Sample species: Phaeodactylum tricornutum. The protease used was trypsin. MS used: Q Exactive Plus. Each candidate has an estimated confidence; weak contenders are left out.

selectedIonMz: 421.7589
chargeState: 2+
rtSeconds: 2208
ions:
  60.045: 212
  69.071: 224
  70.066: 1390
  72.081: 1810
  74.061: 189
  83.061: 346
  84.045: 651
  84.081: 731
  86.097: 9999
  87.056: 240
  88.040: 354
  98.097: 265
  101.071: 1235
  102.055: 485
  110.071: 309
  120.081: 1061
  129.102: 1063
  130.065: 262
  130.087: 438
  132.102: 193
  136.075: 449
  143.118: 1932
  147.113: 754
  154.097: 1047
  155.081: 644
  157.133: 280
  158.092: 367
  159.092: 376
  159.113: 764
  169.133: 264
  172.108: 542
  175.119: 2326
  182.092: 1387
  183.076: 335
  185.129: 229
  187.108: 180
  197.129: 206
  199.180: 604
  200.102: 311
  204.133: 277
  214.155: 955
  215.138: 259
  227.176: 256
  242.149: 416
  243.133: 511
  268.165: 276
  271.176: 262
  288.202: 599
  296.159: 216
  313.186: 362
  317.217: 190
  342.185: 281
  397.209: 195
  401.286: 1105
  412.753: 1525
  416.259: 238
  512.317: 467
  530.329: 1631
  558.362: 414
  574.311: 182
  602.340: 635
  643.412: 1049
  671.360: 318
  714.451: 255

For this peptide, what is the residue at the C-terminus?
Arginine (R).

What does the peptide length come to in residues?
7 residues in total.

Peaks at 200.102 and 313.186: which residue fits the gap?
The match is leucine or isoleucine (L/I): gap 113.084, residue mass 113.084.

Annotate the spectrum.
175.119 is y1 +R, 288.202 is y2 +L, 401.286 is y3 +L, 530.329 is y4 +E, 643.412 is y5 +I, 714.451 is y6 +A, 200.102 is b2 +QA, 313.186 is b3 +I, 158.092 is y1-NH3, 271.176 is y2-NH3, 512.317 is y4-H2O, 182.092 is b2-H2O, 183.076 is b2-NH3, 296.159 is b3-NH3, 101.071 is a1, 172.108 is a2, 412.753 is prec-H2O++, 157.133 is AI-CO internal, 185.129 is AI internal, 199.180 is LL-CO internal, 215.138 is IE-CO internal, 227.176 is LL internal, 243.133 is IE internal, 84.045 is immonium E-H2O, 86.097 is immonium L/I, 102.055 is immonium E

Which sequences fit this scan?
  QAIELLR | good, 95%

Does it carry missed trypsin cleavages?
None were missed.